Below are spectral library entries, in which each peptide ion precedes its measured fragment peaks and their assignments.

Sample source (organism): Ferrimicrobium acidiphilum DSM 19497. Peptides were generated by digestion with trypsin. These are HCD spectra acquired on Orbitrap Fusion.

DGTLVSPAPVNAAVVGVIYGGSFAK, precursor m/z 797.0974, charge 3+
173.408 15
274.105 15 b3+
369.177 14 b4-H2O+
381.215 12
387.189 24 b4+
486.256 25 b5+
494.297 19
512.308 18
537.271 16
561.792 21
566.296 35 y6+
604.841 15
640.366 20
724.893 18
729.360 54 y7+
807.436 13
824.952 12 y17++
835.397 25
842.447 49 y8+
906.460 31
907.442 28
909.003 17 y19++
929.981 16
937.987 33
938.491 82
941.506 14 y9+
952.521 35 y20++
963.530 13
994.544 12
995.529 19
998.534 100 y10+
1019.521 18
1020.540 19
1062.614 12
1090.557 15
1097.602 65 y11+
1161.600 14
1193.629 18 b13+
1196.666 23 y12+
1267.713 17 y13+
Estimated probability: 99%

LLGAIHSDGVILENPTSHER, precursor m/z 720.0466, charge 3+
173.396 15
199.180 23 a2+
227.175 11 b2+
355.235 12 b4+
363.681 25 y6++
420.702 20 y7++
468.270 9
482.269 10 b10++
528.256 11 y4+
538.811 15 b11++
541.768 11 y9++
598.307 8 y10++
605.379 10 b6+
629.303 12 y5+
644.660 22 y18+++
644.994 32 y18+++ 13C
682.356 9 y19+++
714.378 22 prec-NH3+++
714.708 37 prec-NH3+++ 13C
726.355 99 y6+
777.383 12 y14++
777.886 12 y14++ 13C
840.399 62 y7+
845.913 45 y15++
850.445 15
864.461 8 b9+
902.453 11 y16++
902.956 15 y16++ 13C
952.420 16 y8-NH3+
957.975 9 y18-NH3++
963.529 100 b10+
966.486 37 y18++
966.986 52 y18++ 13C
969.443 48 y8+
980.416 8
1076.613 82 b11+
1082.524 28 y9+
1189.698 15 b12+
1318.739 17 b13+
1432.789 12 b14+
Estimated probability: 99%